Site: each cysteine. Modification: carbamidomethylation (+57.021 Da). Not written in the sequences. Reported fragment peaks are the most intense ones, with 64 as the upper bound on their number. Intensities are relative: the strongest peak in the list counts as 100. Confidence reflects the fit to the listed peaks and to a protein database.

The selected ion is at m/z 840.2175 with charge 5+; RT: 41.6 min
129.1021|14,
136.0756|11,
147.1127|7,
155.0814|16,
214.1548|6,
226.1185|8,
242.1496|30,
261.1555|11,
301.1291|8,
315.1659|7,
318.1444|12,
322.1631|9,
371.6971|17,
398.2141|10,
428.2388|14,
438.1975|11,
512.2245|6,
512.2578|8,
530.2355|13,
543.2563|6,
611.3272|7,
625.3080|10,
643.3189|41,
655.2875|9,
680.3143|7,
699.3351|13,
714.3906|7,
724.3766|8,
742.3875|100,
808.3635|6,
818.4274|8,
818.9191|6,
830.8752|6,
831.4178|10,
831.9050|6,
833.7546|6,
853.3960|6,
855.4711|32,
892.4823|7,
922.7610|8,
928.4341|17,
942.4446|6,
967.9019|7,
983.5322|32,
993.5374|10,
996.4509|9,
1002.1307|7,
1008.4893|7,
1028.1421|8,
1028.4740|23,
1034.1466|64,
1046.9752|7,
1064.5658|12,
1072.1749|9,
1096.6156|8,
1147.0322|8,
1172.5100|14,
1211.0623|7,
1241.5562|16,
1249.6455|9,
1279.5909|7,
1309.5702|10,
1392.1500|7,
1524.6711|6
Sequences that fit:
- HYQTLVIQLPGYPQHQTVTTTEITHHGTCQDVNHNK via the M+1 peak | probable
Calculated mass: 4195.0294 Da
Bonds covered: 21 of 35
Protein match: Desmoplakin (DSP, P15924)
Taxon: Homo sapiens
Annotation:
147.11 → y_1
261.16 → y_2
398.21 → y_3
512.26 → y_4
611.33 → y_5
1172.51 → y_10
1309.57 → y_11
655.29 → y_11(2+)
830.88 → y_14(2+)
996.45 → y_17(2+)
1046.98 → y_18(2+)
1147.03 → y_20(2+)
1211.06 → y_21(2+)
1279.59 → y_22(2+)
853.40 → y_22(3+)
1392.15 → y_24(2+)
928.43 → y_24(3+)
1034.15 → y_27(3+)
301.13 → b_2
530.24 → b_4
643.32 → b_5
322.16 → b_5(2+)
742.39 → b_6
371.70 → b_6(2+)
855.47 → b_7
428.24 → b_7(2+)
983.53 → b_8
1096.62 → b_9
129.10 → y_1-H2O
512.22 → b_4-H2O
625.31 → b_5-H2O
724.38 → b_6-H2O
714.39 → a_6
155.08 → int(PG)
214.15 → int(IQ-CO)
226.12 → int(PQ)
242.15 → int(IQ)
318.14 → int(PGY)
543.26 → int(PGYPQ)
680.31 → int(PGYPQH)
136.08 → imm(Y)

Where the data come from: Sample origin: Homo sapiens. The sample: clinical group: histologically normal; time: fetal; material: heart; extract: basic reversed-phase peptide fractionation; method: basic reversed-phase fractionation, LTQ Orbitrap Elite; fraction: 23. Digested with trypsin. Ion dissociation was performed by HCD.